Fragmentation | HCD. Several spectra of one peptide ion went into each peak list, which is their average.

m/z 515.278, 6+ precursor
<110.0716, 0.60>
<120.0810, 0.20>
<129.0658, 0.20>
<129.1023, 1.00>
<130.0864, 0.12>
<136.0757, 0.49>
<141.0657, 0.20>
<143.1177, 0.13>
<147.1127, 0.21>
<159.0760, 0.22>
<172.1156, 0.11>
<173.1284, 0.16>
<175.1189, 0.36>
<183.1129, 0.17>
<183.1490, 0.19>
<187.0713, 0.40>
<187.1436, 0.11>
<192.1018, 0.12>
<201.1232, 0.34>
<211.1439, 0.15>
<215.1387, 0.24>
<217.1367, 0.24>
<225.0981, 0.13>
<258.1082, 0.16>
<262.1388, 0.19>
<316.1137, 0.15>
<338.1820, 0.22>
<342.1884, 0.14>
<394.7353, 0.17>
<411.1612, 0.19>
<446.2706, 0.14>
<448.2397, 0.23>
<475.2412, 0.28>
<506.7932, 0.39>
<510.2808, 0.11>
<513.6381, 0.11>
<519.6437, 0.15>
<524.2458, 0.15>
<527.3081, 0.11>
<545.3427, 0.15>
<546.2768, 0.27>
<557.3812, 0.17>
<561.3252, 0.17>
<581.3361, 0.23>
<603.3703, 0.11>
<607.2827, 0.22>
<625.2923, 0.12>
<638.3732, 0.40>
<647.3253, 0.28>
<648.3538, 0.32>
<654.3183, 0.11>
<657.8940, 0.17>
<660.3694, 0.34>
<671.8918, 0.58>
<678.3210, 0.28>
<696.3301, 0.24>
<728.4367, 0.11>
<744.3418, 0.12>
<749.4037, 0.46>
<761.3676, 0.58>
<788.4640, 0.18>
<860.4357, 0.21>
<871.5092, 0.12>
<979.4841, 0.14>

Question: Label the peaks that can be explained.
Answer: y1 +R at 175.1189, y2 +Y at 338.1820, y3 +H at 475.2412, y4 +A at 546.2768, y5 +T at 647.3253, y6 +N at 761.3676, y7 +V at 860.4357, b3 +GQR at 342.1884, b5 +PA at 510.2808, b6 +K at 638.3732, b11 2+ at 603.3703, b12 2+ +H at 671.8918, b13 2+ +I at 728.4367, b14 3+ +T at 519.6437, b16 3+ +QG at 581.3361, y6-NH3 at 744.3418, internal-AGE at 258.1082, internal-GEE at 316.1137, Imm-H at 110.0716, Imm-Y at 136.0757

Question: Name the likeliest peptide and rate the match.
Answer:
1. GQRPAKPLLLMHITQGVAGEEVNTAHYR (almost certain)

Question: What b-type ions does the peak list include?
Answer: b3, b5, b6, b11, b12, b13, b14 and b16.